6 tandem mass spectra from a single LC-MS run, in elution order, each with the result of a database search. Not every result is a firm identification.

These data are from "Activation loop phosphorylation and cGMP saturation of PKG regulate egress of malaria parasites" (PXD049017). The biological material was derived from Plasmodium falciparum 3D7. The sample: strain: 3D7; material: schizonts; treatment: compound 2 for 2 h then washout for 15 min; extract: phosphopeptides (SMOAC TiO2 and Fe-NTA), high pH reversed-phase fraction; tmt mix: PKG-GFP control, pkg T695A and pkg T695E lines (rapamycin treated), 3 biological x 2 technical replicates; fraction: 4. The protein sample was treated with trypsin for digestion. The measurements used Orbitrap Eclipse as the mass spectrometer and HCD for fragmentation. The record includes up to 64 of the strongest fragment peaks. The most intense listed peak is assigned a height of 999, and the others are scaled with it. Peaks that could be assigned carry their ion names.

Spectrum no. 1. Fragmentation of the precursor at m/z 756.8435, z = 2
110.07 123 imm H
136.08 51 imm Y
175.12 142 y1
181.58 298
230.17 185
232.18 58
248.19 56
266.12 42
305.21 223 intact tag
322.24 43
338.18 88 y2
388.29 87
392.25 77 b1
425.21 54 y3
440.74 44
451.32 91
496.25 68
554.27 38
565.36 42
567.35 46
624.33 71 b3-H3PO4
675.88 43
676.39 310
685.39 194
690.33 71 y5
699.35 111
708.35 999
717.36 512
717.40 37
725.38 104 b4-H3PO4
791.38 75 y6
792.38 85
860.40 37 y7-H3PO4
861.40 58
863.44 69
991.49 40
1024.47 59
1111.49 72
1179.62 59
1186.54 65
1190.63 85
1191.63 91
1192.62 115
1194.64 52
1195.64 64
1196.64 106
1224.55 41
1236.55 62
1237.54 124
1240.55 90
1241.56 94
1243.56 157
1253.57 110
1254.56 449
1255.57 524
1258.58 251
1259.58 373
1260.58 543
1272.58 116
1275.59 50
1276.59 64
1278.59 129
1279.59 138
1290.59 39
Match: [TMTpro]-SYS[Phospho]THQSYR
Confidence in the match: high
Not ruled out: nothing close

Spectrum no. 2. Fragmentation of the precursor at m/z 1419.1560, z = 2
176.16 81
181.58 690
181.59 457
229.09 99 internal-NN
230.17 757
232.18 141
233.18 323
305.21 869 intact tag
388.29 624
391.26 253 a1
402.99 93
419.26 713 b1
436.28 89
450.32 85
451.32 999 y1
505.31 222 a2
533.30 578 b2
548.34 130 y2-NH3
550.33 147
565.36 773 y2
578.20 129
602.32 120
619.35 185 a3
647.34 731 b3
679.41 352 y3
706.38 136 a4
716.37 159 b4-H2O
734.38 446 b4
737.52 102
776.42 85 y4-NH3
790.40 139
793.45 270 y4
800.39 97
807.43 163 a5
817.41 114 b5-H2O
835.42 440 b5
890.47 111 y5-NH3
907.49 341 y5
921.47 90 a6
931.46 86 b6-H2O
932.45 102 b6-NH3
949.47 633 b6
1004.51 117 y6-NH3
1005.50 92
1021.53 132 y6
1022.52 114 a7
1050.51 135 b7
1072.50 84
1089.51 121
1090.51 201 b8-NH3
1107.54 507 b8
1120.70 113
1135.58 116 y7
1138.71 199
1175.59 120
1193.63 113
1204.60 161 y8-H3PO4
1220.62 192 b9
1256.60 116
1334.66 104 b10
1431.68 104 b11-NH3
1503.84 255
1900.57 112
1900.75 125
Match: [TMTpro]-NNNSTNTGINNSS[Phospho]NNNNNNK[TMTpro]
Confidence in the match: high
Not ruled out: [TMTpro]-NNNSTNTGINNS[Phospho]SNNNNNNK[TMTpro], very low

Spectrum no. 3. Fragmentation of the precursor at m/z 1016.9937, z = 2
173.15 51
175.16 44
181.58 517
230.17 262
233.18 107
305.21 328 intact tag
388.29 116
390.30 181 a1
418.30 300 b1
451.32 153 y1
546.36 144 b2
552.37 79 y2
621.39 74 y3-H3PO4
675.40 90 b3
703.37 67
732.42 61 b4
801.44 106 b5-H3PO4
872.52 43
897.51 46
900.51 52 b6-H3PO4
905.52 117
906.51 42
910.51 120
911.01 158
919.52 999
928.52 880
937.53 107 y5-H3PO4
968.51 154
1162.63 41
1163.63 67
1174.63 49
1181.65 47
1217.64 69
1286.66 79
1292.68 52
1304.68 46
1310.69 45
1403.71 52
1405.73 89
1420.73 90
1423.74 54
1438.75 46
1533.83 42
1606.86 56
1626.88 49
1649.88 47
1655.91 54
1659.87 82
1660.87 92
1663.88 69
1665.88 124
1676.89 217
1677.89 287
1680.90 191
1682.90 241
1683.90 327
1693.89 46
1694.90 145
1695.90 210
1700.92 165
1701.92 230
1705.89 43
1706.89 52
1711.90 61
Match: [TMTpro]-LQEGS[Phospho]VC[Carbamidomethyl]RS[Phospho]TK[TMTpro]
Confidence in the match: high
Not ruled out: nothing close

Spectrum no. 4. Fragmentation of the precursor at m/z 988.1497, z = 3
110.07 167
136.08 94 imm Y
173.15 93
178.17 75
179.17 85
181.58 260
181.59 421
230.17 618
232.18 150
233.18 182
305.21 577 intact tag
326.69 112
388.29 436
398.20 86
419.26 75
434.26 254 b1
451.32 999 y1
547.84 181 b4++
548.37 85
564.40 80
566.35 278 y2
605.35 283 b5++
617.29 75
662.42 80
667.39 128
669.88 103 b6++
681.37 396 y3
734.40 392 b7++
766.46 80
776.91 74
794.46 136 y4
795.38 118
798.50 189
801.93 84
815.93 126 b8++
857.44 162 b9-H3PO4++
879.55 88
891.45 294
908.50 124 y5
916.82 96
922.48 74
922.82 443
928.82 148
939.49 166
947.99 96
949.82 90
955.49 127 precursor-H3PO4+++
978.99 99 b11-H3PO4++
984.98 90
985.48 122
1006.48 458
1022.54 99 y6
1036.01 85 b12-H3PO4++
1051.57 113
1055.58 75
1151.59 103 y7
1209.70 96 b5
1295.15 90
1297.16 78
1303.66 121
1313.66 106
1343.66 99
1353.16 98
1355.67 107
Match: [TMTpro]-EK[TMTpro]IDDEEYT[Phospho]ENNIDDK[TMTpro]
Confidence in the match: very high
Not ruled out: nothing close

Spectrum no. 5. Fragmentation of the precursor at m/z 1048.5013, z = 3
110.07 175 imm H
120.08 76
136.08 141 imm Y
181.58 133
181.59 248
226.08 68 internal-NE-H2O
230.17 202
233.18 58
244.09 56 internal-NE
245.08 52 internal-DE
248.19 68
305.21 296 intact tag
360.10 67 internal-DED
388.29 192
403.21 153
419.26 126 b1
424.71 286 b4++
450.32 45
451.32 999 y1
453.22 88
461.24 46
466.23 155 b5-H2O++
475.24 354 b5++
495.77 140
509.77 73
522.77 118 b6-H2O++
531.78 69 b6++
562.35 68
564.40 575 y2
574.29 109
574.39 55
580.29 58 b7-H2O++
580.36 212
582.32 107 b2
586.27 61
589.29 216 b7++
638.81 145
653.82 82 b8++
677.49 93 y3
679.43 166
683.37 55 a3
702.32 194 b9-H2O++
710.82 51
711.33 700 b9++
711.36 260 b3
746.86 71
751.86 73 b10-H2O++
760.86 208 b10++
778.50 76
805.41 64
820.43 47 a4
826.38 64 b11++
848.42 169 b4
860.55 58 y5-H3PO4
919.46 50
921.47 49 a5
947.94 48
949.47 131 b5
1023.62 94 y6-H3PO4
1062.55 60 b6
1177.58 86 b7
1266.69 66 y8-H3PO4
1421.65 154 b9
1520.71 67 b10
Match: [TMTpro]-NYEHTIDEDVMQNEYS[Phospho]NIIK[TMTpro]
Confidence in the match: very high
Not ruled out: nothing close

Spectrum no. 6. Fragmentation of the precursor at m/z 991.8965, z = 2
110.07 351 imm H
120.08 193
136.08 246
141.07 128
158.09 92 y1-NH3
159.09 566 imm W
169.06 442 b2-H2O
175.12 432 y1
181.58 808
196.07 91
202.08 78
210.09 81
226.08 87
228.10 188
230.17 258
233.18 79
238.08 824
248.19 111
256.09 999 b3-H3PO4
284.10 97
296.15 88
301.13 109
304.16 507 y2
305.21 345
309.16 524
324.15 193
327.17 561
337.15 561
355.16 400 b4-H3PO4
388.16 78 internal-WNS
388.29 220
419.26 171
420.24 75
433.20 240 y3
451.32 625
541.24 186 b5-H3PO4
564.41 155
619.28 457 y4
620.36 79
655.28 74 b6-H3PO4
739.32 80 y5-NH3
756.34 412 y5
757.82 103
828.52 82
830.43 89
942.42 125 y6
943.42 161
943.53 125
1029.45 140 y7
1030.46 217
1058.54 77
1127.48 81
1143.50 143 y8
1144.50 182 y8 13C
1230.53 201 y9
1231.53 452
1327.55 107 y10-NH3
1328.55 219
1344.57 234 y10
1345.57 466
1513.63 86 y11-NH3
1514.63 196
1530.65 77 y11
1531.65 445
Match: [Acetyl]-SGS[Phospho]VWNSNSWHWEER
Confidence in the match: moderate
Not ruled out: [Acetyl]-S[Phospho]GSVWNSNSWHWEER, very low